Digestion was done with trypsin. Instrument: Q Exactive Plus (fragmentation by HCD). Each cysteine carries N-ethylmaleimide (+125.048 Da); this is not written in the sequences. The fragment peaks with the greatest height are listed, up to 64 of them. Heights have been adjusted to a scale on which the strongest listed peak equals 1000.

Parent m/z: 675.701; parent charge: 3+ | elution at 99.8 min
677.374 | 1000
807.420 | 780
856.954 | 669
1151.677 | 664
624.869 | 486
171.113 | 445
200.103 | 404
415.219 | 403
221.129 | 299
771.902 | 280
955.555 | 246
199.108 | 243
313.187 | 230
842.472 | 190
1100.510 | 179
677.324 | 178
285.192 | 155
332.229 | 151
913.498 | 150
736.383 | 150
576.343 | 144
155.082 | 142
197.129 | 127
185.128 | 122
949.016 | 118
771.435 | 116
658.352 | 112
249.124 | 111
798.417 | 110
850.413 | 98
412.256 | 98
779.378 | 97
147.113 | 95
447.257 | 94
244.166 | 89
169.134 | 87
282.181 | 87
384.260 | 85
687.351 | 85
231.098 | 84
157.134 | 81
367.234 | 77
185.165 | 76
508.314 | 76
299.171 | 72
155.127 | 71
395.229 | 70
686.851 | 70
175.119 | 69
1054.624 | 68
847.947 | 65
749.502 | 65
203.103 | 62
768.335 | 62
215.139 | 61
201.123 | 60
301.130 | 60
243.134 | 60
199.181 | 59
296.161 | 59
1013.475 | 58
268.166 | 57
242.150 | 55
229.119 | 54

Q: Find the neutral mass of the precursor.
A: The value is 2024.081 Da, the product of (m/z − 1.00728) and 3.

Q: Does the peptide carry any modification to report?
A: Yes, as follows: deamidation on N16.

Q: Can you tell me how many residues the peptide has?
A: 19 amino acid residues.

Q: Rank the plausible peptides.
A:
1) GAALVAAVACREDILN[Deamidated]GKK - confident

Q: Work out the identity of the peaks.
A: y1+ 147.113, b3+ 200.103, int VAA 242.150, a4+ 285.192, b4+ 313.187, y3+ 332.229, a5+ 384.260, b5+ 412.256, y4+ 447.257, y11++ 686.851, y11++ M+1 687.351, y12++ 736.383, y13++ 771.902, y14-H2O++ 798.417, y14++ 807.420, y15-H2O++ 847.947, y15++ 856.954, y16++ 913.498, y17++ 949.016

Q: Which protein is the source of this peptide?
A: Phosphotransferase (Hex-A, Q9W330), residues 523 to 541.